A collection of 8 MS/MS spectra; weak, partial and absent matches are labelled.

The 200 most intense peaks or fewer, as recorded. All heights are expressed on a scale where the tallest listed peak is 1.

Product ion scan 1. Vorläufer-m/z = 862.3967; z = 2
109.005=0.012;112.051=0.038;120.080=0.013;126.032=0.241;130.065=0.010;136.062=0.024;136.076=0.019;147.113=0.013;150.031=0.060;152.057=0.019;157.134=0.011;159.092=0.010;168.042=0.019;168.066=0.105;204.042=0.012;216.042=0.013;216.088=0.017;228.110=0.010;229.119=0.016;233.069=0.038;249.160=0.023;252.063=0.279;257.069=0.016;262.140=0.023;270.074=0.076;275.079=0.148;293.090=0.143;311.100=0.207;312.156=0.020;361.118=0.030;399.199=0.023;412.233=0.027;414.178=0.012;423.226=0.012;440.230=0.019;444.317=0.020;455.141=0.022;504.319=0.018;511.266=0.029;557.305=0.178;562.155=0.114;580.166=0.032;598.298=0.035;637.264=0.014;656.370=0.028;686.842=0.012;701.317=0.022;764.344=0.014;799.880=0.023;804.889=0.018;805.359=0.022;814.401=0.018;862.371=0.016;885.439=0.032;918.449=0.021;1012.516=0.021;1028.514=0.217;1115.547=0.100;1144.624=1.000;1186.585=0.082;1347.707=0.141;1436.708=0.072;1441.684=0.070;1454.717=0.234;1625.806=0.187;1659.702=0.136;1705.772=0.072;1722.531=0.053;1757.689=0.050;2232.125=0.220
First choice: ALS(ph)WASPGNFTIHDK 0.90
Modified residues: phosphorylation on S3; Error: +1.3 ppm; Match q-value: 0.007; Organism: Exaiptasia diaphana; Order not fixed by the main ion series: A1-S3, P7-I12
Ion assignments:
m/z 120.080: imm. F
m/z 147.113: y1
m/z 157.134: a2
m/z 159.092: imm. W
m/z 262.140: y2
m/z 399.199: y3
m/z 440.230: b4-H3PO4
m/z 511.266: b5-H3PO4
m/z 598.298: b6-H3PO4
m/z 686.842: y12++
m/z 1028.514: y9
m/z 1115.547: y10
m/z 1186.585: y11
m/z 1441.684: y13-H3PO4

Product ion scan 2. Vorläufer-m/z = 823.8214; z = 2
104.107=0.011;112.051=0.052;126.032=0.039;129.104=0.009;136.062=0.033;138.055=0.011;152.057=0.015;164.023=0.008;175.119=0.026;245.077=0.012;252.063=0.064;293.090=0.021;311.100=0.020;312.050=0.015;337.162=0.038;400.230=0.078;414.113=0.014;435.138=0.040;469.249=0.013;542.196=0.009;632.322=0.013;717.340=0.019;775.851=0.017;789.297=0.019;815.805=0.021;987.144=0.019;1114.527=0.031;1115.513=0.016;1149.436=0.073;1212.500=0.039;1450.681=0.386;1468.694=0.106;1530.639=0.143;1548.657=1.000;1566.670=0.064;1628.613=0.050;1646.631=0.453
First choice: (pyro)-QRS(ph)PEQQYS(ph)PQR 0.90
Modified residues: cyclisation to pyroglutamate on the N-terminus, phosphorylation on S3 and phosphorylation on S9; Error: -0.3 ppm; Organism: Exaiptasia diaphana; Order not fixed by the main ion series: Q1-S3, P4-Q6, Q7-S9, P10-Q11
Ion assignments:
m/z 175.119: y1
m/z 337.162: b3-H3PO4
m/z 400.230: y3
m/z 435.138: b3
m/z 469.249: y4-H3PO4
m/z 789.297: b6
m/z 1114.527: y9-H3PO4
m/z 1149.436: b9-H3PO4
m/z 1212.500: y9
m/z 1646.631: precursor

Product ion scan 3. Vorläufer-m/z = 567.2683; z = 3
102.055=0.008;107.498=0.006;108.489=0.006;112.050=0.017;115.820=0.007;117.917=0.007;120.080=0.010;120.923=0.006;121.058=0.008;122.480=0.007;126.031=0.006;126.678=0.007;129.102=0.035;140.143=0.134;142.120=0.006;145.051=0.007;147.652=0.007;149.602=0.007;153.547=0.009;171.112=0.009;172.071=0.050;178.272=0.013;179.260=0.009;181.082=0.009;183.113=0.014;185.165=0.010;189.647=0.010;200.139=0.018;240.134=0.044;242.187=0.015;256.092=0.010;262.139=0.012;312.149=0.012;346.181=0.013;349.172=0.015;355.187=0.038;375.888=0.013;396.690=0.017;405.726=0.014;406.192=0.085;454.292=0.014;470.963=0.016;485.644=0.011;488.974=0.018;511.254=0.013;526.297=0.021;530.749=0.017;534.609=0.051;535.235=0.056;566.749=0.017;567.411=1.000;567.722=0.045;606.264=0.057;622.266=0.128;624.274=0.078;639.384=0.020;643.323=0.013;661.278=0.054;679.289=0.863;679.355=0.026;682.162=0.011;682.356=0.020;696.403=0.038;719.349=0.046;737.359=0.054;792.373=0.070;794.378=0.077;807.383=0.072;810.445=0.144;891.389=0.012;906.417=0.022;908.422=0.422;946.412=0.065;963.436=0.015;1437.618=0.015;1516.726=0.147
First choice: KLS(ph)AGSIGNIGSEGSDK 0.95
Modified residues: phosphorylation on S3; Error: +0.3 ppm; Order not fixed by the main ion series: K1-L2, S3-S6, D16-K17
Ion assignments:
m/z 102.055: imm. E
m/z 129.102: y1-H2O
m/z 171.112: internal IG
m/z 172.071: internal GN
m/z 242.187: b2
m/z 262.139: y2
m/z 349.172: y3
m/z 396.690: y8++
m/z 405.726: b9-H3PO4++
m/z 406.192: y4
m/z 511.254: b10++
m/z 526.297: b6-H3PO4
m/z 534.609: precursor-H3PO4+++
m/z 535.235: y5
m/z 606.264: b6-H2O
m/z 622.266: y6
m/z 624.274: b6
m/z 639.384: b7-H3PO4
m/z 661.278: y7-H2O
m/z 679.289: y7
m/z 696.403: b8-H3PO4
m/z 719.349: b7-H2O
m/z 737.359: b7
m/z 792.373: y8
m/z 794.378: b8
m/z 810.445: b9-H3PO4
m/z 891.389: b9-NH3
m/z 906.417: y9
m/z 908.422: b9
m/z 946.412: y10-NH3
m/z 963.436: y10

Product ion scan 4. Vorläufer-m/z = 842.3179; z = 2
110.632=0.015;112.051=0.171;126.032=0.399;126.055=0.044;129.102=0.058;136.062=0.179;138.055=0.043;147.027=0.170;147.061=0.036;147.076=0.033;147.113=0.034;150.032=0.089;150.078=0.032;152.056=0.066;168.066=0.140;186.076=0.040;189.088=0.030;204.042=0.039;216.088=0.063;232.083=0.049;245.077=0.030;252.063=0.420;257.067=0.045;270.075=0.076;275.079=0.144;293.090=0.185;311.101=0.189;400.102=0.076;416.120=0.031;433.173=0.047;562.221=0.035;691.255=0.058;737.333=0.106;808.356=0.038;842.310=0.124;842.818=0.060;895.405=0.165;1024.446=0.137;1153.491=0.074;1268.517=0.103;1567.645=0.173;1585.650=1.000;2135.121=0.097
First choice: S(ph)FTDEESASDSDSVK 0.95 or SFT(ph)DEESASDSDSVK 0.05
These differ only in where the modification sits.
Modified residues: phosphorylation on S1; Error: +1.0 ppm; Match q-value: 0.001; Organism: Exaiptasia diaphana; Order not fixed by the main ion series: S1-T3, S7-A8, S9-V14
Ion assignments, assuming the first:
m/z 129.102: y1-H2O
m/z 147.113: y1
m/z 416.120: b3
m/z 433.173: b4-H3PO4
m/z 562.221: b5-H3PO4
m/z 691.255: b6-H3PO4
m/z 737.333: y7
m/z 895.405: y9
m/z 1024.446: y10
m/z 1153.491: y11
m/z 1268.517: y12

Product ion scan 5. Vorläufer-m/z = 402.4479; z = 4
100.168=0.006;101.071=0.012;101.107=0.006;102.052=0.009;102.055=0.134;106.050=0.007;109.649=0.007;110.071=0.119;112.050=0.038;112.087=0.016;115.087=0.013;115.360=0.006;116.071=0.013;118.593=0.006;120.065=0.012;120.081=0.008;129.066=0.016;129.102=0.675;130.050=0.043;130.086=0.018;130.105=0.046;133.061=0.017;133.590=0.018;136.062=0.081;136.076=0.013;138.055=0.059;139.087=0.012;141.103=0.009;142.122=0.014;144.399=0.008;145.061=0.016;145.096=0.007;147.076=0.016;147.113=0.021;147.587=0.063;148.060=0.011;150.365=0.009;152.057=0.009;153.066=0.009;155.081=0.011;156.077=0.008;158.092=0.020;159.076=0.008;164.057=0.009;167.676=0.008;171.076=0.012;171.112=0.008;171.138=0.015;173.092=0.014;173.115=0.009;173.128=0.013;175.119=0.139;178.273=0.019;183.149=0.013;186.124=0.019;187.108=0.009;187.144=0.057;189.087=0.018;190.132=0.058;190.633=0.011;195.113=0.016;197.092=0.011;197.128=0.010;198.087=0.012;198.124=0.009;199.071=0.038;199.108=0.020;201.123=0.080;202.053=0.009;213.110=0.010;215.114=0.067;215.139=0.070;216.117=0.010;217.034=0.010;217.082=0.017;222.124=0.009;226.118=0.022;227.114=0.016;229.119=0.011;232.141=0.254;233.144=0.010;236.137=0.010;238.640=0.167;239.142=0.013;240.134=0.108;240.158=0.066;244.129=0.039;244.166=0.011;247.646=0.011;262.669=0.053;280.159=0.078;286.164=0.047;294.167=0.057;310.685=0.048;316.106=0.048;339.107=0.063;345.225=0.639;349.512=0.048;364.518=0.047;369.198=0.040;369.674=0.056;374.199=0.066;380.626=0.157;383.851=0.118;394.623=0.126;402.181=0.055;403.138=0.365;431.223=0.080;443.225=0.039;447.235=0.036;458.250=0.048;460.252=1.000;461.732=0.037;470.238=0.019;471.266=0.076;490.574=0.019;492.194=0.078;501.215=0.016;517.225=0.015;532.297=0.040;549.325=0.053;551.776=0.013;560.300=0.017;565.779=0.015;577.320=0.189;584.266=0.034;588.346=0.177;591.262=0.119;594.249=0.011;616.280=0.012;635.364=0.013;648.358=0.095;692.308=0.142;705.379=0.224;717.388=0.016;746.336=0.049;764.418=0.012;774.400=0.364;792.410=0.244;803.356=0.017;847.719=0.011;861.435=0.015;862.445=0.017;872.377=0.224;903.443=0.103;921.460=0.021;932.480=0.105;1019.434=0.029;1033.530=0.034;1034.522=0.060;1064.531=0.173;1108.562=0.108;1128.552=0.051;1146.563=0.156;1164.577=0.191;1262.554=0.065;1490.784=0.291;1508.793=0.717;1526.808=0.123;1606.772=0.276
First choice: HRLS(ph)TAGSEKDLGR 0.98
Modified residues: phosphorylation on S4; Error: +0.0 ppm; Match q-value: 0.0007; Organism: Exaiptasia diaphana; Order not fixed by the main ion series: L3-S4
Ion assignments:
m/z 101.071: internal AG-CO
m/z 101.107: imm. K
m/z 102.055: imm. E
m/z 110.071: imm. H
m/z 112.087: imm. R-NH3
m/z 129.066: internal AG
m/z 145.061: internal GS
m/z 145.096: internal TA-CO
m/z 147.587: b2++
m/z 155.081: internal TA-H2O
m/z 158.092: y1-NH3
m/z 171.112: internal LG
m/z 173.092: internal TA
m/z 173.115: y3++
m/z 175.119: y1
m/z 189.087: internal SE-CO
m/z 199.071: internal SE-H2O
m/z 201.123: internal DL-CO
m/z 215.114: y2-NH3
m/z 216.117: y2-NH3 isotope
m/z 217.082: internal SE
m/z 229.119: internal DL
m/z 232.141: y2
m/z 233.144: y2 isotope
m/z 238.640: b4-H3PO4++
m/z 239.142: b4-H3PO4++ isotope
m/z 244.129: internal KD
m/z 286.164: y5-NH3++
m/z 294.167: b2
m/z 345.225: y3
m/z 431.223: y8++
m/z 443.225: y4-NH3
m/z 460.252: y4
m/z 490.574: y13+++
m/z 501.215: b9-H2O++
m/z 551.776: y11-H3PO4++
m/z 577.320: b5-H3PO4
m/z 588.346: y5
m/z 648.358: b6-H3PO4
m/z 705.379: b7-H3PO4
m/z 717.388: y6
m/z 746.336: b6
m/z 792.410: b8-H3PO4
m/z 803.356: b7
m/z 861.435: y8
m/z 872.377: b8-H2O
m/z 921.460: b9-H3PO4
m/z 932.480: y9
m/z 1019.434: b9
m/z 1033.530: y10
m/z 1164.577: b11-H3PO4
m/z 1262.554: b11
m/z 1606.772: precursor

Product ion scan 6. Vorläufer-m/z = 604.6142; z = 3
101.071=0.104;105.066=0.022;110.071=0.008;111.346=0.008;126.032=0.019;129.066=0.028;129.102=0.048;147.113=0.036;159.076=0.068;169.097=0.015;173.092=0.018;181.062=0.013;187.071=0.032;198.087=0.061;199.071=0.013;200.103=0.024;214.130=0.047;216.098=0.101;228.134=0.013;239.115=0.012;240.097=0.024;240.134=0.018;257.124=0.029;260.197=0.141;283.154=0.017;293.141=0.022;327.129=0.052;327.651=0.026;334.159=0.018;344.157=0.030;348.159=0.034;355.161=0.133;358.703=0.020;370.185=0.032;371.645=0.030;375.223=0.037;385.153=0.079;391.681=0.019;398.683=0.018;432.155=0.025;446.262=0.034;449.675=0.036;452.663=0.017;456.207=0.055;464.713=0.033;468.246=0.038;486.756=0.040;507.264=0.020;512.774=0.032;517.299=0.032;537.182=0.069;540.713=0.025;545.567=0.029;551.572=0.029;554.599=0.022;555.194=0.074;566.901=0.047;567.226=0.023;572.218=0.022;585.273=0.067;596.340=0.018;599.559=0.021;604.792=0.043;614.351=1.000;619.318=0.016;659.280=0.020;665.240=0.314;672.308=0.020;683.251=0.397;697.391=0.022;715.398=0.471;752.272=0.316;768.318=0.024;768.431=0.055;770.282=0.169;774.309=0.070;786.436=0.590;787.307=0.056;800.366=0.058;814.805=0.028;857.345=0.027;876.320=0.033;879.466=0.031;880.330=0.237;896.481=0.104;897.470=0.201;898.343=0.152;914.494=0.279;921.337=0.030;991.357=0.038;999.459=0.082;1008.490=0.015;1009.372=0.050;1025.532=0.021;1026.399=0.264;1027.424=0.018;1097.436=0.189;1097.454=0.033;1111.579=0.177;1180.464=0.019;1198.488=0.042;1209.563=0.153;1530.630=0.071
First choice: RGS(ph)SSQSQQATPAADLK 0.75 or RGSS(ph)SQSQQATPAADLK 0.20
These differ only in where the modification sits.
Organism: Exaiptasia diaphana
Ion assignments, assuming the first:
m/z 101.071: imm. Q
m/z 129.102: y1-H2O
m/z 147.113: y1
m/z 159.076: internal AD-CO
m/z 169.097: internal PA
m/z 173.092: internal AT
m/z 187.071: internal AD
m/z 198.087: internal SQ-H2O
m/z 200.103: internal QA
m/z 214.130: b2
m/z 216.098: internal SQ
m/z 240.134: internal PAA
m/z 257.124: internal QQ
m/z 260.197: y2
m/z 283.154: b3-H3PO4
m/z 293.141: b6-H3PO4++
m/z 344.157: internal QSQ
m/z 355.161: internal PAAD
m/z 370.185: b4-H3PO4
m/z 375.223: y3
m/z 446.262: y4
m/z 449.675: b8++
m/z 464.713: b9-H3PO4++
m/z 468.246: internal PAADL
m/z 512.774: y10-H2O++
m/z 517.299: y5
m/z 537.182: b5-H2O
m/z 540.713: b10-NH3++
m/z 555.194: b5
m/z 585.273: b6-H3PO4
m/z 596.340: y6-H2O
m/z 614.351: y6
m/z 665.240: b6-H2O
m/z 672.308: b7-H3PO4
m/z 683.251: b6
m/z 697.391: y7-H2O
m/z 715.398: y7
m/z 752.272: b7-H2O
m/z 768.318: b15-NH3++
m/z 768.431: y8-H2O
m/z 770.282: b7
m/z 786.436: y8
m/z 800.366: b8-H3PO4
m/z 880.330: b8-H2O
m/z 896.481: y9-H2O
m/z 897.470: y9-NH3
m/z 898.343: b8
m/z 914.494: y9
m/z 999.459: b10-H3PO4
m/z 1009.372: b9-NH3
m/z 1025.532: y10-NH3
m/z 1026.399: b9
m/z 1097.436: b10
m/z 1111.579: y11-H2O
m/z 1180.464: b11-H2O
m/z 1198.488: b11

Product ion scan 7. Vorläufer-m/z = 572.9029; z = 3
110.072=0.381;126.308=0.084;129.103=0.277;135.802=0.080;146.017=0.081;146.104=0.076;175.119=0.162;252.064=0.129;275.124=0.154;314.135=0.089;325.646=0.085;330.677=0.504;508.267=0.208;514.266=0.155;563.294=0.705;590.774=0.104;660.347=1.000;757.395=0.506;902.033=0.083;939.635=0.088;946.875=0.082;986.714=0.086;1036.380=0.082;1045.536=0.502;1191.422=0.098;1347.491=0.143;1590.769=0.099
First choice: HHSMDQGS(ph)PPPQYR 0.75 or HHS(ph)MDQGSPPPQYR 0.15
These differ only in where the modification sits.
Organism: Exaiptasia diaphana
Ion assignments, assuming the first:
m/z 110.072: imm. H
m/z 175.119: y1
m/z 275.124: b2
m/z 330.677: y5++
m/z 563.294: y4
m/z 660.347: y5
m/z 757.395: y6

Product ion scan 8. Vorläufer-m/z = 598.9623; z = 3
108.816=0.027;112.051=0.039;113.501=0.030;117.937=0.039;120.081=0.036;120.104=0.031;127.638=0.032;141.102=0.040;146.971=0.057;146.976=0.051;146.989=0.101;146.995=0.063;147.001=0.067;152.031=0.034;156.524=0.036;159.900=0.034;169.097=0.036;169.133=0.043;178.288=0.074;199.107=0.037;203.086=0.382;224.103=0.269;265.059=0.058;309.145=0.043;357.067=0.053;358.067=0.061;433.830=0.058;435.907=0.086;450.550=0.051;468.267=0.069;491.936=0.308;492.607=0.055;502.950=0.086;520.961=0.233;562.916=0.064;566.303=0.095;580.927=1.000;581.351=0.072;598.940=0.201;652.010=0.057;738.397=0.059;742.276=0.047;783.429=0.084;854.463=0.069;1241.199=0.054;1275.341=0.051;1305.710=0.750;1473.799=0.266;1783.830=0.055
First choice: S(ph)PGPAPGSPLAAMLHGVR 0.90
Modified residues: phosphorylation on S1; Error: +0.2 ppm; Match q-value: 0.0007; Organism: Exaiptasia diaphana; Order not fixed by the main ion series: S1-P2, P4-A5, P6-L10, A12-M13, H15-R18
Ion assignments:
m/z 224.103: b3-H3PO4
m/z 265.059: b2
m/z 468.267: y4
m/z 491.936: y15+++
m/z 566.303: precursor-H3PO4+++
m/z 581.351: y5
m/z 783.429: y7
m/z 854.463: y8
m/z 1305.710: y13
m/z 1473.799: y15

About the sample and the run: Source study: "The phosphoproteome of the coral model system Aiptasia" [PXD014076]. Sample: Exaiptasia diaphana. Digestion: trypsin. Multiply charged fragments may be listed at their singly charged m/z, since the data were charge-deconvoluted.